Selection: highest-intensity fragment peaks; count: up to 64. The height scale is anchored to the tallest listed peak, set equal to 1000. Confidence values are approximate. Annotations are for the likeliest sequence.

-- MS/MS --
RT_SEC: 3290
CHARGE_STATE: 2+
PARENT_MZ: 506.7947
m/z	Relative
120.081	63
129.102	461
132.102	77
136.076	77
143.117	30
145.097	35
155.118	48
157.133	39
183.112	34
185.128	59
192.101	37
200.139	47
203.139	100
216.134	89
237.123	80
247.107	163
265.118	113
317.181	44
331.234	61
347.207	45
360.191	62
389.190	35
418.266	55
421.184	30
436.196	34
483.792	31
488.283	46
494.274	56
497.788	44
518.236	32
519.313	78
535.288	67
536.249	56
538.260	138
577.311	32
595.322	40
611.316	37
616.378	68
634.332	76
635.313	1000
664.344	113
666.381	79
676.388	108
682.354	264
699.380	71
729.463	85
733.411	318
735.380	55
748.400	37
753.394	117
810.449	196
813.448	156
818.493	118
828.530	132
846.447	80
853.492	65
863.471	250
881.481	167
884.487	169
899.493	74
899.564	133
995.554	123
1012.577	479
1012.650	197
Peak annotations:
120.08	imm(F)
132.10	y1
183.11	b2-NH3
185.13	y2-H2O
200.14	b2
203.14	y2
317.18	int(TSK)
331.23	y3
347.21	b3
418.27	y4
494.27	b4
497.79	p-H2O²⁺
519.31	y5
577.31	b5-H2O
595.32	b5
664.34	b6-H2O
666.38	y6
682.35	b6
810.45	b7
813.45	y7
853.49	a8
863.47	b8-H2O
881.48	b8
884.49	y8
1012.58	p
Best candidate: KAFFTSKAL
Conf.: high, 99%
PTMs: none; Mass error: -0.5 ppm; Share of listed intensity explained: 38%; Source protein: Pre-mRNA-processing-splicing factor 8 (PRPF8, Q6P2Q9); Protein positions: 261-269; Protein's organism: Homo sapiens; Observed mass: 1011.575 Da; Stretches of unproven order: none

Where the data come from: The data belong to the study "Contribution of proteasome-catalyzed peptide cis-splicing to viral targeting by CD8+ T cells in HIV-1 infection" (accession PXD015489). Biological source: Homo sapiens. Sample conditions: strain: CD4.221 HLA-C*03:03 transfectant; material: B cell line cells; treatment: HIV-1 NL4-3 infection; extract: HLA class I-bound peptides (W6/32 immunoprecipitation). No protease was added before measurement. The experiment used Orbitrap Fusion Lumos as its mass spectrometer.